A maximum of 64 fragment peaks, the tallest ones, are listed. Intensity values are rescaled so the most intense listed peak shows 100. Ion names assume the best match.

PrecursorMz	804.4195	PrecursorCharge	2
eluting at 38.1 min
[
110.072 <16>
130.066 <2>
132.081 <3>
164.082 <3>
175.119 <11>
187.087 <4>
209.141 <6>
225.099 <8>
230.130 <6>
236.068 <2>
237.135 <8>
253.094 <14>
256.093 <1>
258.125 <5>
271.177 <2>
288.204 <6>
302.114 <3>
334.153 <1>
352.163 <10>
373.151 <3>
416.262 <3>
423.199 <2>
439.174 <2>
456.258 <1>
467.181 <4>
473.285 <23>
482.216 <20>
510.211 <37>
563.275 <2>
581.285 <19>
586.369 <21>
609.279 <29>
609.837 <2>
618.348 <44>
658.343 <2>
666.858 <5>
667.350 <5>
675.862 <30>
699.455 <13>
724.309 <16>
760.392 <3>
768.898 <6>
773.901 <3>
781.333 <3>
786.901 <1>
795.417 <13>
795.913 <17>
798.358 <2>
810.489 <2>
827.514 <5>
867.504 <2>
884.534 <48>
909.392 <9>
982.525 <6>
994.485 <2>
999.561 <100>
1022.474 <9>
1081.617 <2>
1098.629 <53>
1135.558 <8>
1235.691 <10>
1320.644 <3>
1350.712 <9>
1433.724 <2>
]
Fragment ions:
- 175.119: y1
- 288.204: y2
- 416.262: y3
- 473.285: y4
- 586.369: y5
- 699.455: y6
- 827.514: y7
- 884.534: y8
- 999.561: y9
- 1098.629: y10
- 1235.691: y11
- 618.348: y11++
- 1350.712: y12
- 675.862: y12++
- 768.898: y13++
- 258.125: b2
- 373.151: b3
- 510.211: b4
- 609.279: b5
- 724.309: b6
- 781.333: b7
- 909.392: b8
- 1022.474: b9
- 1135.558: b10
- 1320.644: b12
- 1433.724: b13
- 271.177: y2-NH3
- 456.258: y4-NH3
- 810.489: y7-NH3
- 867.504: y8-NH3
- 609.837: y11-NH3++
- 666.858: y12-H2O++
- 667.350: y12-NH3++
- 760.392: y13-NH3++
- 230.130: a2
- 482.216: a4
- 581.285: a5
- 795.417: parent-H2O++
- 795.913: parent-NH3++
- 209.141: int. HV-CO
- 225.099: int. DH-CO
- 237.135: int. HV
- 253.094: int. DH
- 302.114: int. WD
- 352.163: int. DHV
- 439.174: int. WDH
- 110.072: immonium H
Proposed peptide: AWDHVDGQILGQLR (0.99)
Molecular formula: C71H110N22O21
Calculated monoisotopic mass: 1606.8216 Da
Matched intensity: 94%
Source protein: Baculoviral IAP repeat-containing protein 7 (BIRC7, Q96CA5)
Protein positions: 47-60
Measured neutral mass: 1606.824 Da

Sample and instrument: Material from Homo sapiens was analysed. The digesting enzyme was trypsin. Ion dissociation was performed by HCD.